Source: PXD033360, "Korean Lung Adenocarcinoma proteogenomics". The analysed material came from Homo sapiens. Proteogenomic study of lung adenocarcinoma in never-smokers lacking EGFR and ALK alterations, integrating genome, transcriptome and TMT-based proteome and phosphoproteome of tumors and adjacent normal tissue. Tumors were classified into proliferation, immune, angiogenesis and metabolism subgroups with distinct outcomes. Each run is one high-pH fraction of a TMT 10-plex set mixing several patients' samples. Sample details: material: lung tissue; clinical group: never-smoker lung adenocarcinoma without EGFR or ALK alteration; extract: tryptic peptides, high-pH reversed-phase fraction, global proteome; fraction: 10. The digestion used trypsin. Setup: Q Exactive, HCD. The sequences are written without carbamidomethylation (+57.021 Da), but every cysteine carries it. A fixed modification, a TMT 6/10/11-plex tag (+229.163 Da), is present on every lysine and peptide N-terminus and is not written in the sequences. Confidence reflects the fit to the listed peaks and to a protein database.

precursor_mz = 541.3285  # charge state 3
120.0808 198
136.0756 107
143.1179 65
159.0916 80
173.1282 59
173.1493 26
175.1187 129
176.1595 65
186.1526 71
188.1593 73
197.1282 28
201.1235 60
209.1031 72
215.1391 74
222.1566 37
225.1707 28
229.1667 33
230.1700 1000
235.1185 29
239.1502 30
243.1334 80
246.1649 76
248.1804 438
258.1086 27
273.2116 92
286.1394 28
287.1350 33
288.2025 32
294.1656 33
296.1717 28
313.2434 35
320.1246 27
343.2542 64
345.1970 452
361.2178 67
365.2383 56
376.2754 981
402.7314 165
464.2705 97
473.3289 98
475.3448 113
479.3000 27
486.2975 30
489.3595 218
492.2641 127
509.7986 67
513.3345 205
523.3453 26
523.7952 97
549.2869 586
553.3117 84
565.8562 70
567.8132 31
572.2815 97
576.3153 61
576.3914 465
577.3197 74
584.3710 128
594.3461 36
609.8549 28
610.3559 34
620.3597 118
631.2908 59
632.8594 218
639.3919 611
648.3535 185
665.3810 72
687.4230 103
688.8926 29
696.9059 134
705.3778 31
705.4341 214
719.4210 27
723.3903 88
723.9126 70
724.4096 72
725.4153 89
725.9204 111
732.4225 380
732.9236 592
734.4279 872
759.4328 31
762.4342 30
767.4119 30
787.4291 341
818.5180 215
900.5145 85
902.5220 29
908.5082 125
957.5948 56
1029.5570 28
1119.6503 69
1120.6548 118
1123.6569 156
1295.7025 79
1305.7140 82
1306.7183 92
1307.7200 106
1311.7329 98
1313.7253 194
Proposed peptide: DFGVRLESLK
Probability correct: 99%
Not ruled out: -
Molecular formula: C68[13C]8H126N16[15N]2O20
Monoisotopic mass: 1620.9605 Da
Explained intensity: 47%
Bond coverage: 9 of 9
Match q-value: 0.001
Protein's organism: Homo sapiens
Residues whose order the peaks leave open: none
Interpreted peaks: 376.2754 [y1] | 489.3595 [y2] | 576.3914 [y3] | 705.4341 [y4] | 818.5180 [y5] | 565.8562 [y8²⁺] | 639.3919 [y9²⁺] | 345.1970 [b1] | 492.2641 [b2] | 549.2869 [b3] | 648.3535 [b4] | 402.7314 [b5²⁺] | 523.7952 [b7²⁺] | 687.4230 [y4-H2O] | 957.5948 [y6-NH3] | 479.3000 [y6-NH3²⁺] | 787.4291 [b5-NH3] | 900.5145 [b6-NH3] | 1029.5570 [b7-NH3] | 464.2705 [a2] | 620.3597 [a4] | 120.0808 [imm. F] | 230.1700 [intact tag]